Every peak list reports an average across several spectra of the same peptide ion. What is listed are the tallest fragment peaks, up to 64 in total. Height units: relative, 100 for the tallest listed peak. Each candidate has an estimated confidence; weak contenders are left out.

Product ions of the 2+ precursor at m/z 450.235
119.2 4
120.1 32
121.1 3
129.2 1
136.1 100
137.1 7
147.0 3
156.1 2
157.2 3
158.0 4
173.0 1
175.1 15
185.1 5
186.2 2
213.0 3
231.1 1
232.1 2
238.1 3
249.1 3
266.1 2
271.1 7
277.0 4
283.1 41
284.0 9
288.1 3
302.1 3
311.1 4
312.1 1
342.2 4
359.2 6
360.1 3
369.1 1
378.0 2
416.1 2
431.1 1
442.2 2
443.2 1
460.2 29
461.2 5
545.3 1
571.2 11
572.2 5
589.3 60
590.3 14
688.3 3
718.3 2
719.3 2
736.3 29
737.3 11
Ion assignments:
ion	m/z
y(1)	175.1
y(2)	288.1
y(3)	359.2
y(4)	460.2
y(5)	589.3
y(6)	736.3
b(2)	311.1
y(1)-NH3	158.0
y(3)-NH3	342.2
y(5)-H2O	571.2
y(6)-H2O	718.3
a(2)	283.1
immonium F	120.1
y(4) isotope	461.2
y(5) isotope	590.3
y(6) isotope	737.3
Peptide: YFETALR
Probability correct: 99%
Modified residues: none | Calculated monoisotopic mass: 898.4549 Da | Intensity explained: 58% | Bond coverage: 6 of 6 | Stretches of unproven order: none

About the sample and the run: Organism: Zea mays. Fragmentation technique: HCD. Fragment masses are of low resolution, good to about 0.5 m/z.